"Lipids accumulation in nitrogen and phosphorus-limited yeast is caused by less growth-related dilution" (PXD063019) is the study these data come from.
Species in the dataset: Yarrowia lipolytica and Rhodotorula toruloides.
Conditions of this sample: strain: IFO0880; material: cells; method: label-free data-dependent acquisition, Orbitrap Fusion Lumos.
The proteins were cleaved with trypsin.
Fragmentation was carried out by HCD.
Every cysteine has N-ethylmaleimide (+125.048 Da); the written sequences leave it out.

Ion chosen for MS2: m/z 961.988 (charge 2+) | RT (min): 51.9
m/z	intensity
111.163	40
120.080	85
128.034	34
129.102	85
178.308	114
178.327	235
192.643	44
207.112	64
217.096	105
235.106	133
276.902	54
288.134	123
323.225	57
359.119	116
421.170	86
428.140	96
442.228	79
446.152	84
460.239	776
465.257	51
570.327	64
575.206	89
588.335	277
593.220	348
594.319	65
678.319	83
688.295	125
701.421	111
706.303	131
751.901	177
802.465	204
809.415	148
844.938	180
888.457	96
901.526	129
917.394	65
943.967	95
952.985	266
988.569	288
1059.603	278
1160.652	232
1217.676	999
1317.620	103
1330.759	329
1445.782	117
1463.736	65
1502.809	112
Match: FSADGDIGTASVTLKPTDK
Posterior probability: 99%
Also possible: none
Formula: C83H135N21O31; Theoretical neutral mass: 1921.9633 Da; Matched intensity: 86%; Backbone bonds with an ion: 15 of 18; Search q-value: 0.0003; Precursor neutral mass: 1921.961 Da
Annotated peaks:
120.080 → immonium F
129.102 → y1-H2O
207.112 → a2
217.096 → b2-H2O
235.106 → b2
288.134 → b3-H2O
359.119 → internal ADGD
421.170 → b4
442.228 → y4-H2O
460.239 → y4
570.327 → y5-H2O
575.206 → b6-H2O
588.335 → y5
593.220 → b6
688.295 → b7-H2O
701.421 → y6
706.303 → b7
751.901 → y15^2
802.465 → y7
809.415 → y16^2
844.938 → y17^2
888.457 → y18^2
901.526 → y8
917.394 → b10-H2O
952.985 → prec-H2O^2
988.569 → y9
1059.603 → y10
1160.652 → y11
1217.676 → y12
1317.620 → b14-H2O
1330.759 → y13
1445.782 → y14
1463.736 → b15
1502.809 → y15